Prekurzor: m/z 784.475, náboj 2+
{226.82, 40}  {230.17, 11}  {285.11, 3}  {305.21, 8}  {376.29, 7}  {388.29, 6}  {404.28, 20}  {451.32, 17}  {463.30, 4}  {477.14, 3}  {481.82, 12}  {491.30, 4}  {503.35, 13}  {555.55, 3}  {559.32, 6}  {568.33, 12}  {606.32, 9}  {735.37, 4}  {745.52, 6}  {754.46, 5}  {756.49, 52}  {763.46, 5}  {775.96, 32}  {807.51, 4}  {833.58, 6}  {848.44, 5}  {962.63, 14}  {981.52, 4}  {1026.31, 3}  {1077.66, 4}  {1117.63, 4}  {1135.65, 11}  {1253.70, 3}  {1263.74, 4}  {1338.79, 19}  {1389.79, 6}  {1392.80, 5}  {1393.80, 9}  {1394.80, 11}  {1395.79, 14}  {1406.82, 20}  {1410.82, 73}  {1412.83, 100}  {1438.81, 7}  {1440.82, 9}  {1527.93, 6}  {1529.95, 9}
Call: (+304.21)-WDELLRK(+304.21)
Confidence: almost certain
PTMs: a TMTpro tag on the N-terminus and a TMTpro tag on K7
Formula: C60[13C]14H120N14[15N]4O18
Calculated monoisotopic mass: 1566.9379 Da
Order not fixed by the main ion series: L5-R6
Explained peaks:
ion	m/z
parent-NH3²⁺	775.96
y1	451.32
y5	962.63
y5²⁺	481.82
b2	606.32
cleaved tag	305.21
b6²⁺	559.32
y4	833.58
b4	848.44
b3	735.37
b6	1117.63
b1	491.30
y6	1077.66
a1	463.30

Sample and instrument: The proteins were cleaved with trypsin. For these measurements the instrument was Orbitrap Fusion Lumos.